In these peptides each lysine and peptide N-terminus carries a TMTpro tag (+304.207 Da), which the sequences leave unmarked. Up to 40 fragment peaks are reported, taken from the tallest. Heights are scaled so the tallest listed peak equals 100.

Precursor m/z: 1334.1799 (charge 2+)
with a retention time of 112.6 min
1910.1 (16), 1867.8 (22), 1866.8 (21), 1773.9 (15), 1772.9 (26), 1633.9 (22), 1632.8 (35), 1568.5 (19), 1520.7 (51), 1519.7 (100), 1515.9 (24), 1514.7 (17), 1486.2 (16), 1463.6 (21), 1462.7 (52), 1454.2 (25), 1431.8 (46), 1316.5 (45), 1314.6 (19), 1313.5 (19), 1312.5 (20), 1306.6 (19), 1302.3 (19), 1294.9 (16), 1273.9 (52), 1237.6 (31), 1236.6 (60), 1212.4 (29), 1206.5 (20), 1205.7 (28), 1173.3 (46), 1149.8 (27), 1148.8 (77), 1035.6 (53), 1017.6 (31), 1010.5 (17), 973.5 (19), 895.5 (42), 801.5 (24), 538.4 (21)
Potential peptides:
1. PQTGLSFLGPEPEDLEDLYSR, 90%
Precursor error: +2.0 ppm | Share of listed intensity explained: 67% | Bonds covered: 8 of 20 | Measured neutral mass: 2666.345 Da
What each peak is: 538.4 y4, 801.5 b5, 895.5 y7, 1010.5 y8, 1017.6 b7-H2O, 1035.6 b7, 1148.8 b8, 1149.8 b8 M+1, 1205.7 b9, 1206.5 b9 M+1, 1236.6 y10, 1237.6 y10 M+1, 1431.8 b11, 1462.7 y12, 1463.6 y12 M+1, 1519.7 y13, 1520.7 y13 M+1, 1632.8 y14, 1633.9 y14 M+1, 1772.9 b14, 1773.9 b14 M+1, 1866.8 y16, 1867.8 y16 M+1

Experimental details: Source organism: Homo sapiens. Recorded for this sample: strain: HEK293T; material: cultured cells; extract: AHA-labelled newly synthesized proteins, streptavidin enrichment. The digestion used trypsin. Acquisition details: instrument Orbitrap Fusion Lumos, fragmentation CID. MS2 resolution: low (0.5 m/z tolerance).